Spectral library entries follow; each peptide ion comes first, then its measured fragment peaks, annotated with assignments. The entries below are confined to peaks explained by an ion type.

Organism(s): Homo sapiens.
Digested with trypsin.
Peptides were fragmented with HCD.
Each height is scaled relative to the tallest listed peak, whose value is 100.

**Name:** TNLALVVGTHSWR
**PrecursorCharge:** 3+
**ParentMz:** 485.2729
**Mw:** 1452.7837
Mass      Rel. Int. ion
=============================
157.134   26        internal LA-CO
159.093   4         immonium W
175.121   5         y1
185.130   35        internal LA
185.166   23        internal LV-CO
188.104   6         a2
199.072   6         b2-NH3
200.142   4         internal NL-CO
213.161   19        internal LV
216.099   83        b2
228.136   7         internal NL
284.199   16        internal ALV
293.150   12        y4++
298.215   13        internal LAL
311.172   5         b3-H2O
329.185   11        b3
343.674   4         y5++
372.184   16        y6++
383.196   6         b4-NH3
397.287   5         internal LALV
412.717   11        y7-H2O++
421.718   33        y7++
448.233   20        y3
471.252   20        y8++
527.800   7         y9++
563.318   6         y10++
585.297   23        y4
686.343   12        y5
725.347   5         y6-H2O
743.363   100       y6
824.411   4         y7-H2O
842.436   85        y7
941.497   29        y8
1054.581  6         y9
END
Match probability: 99%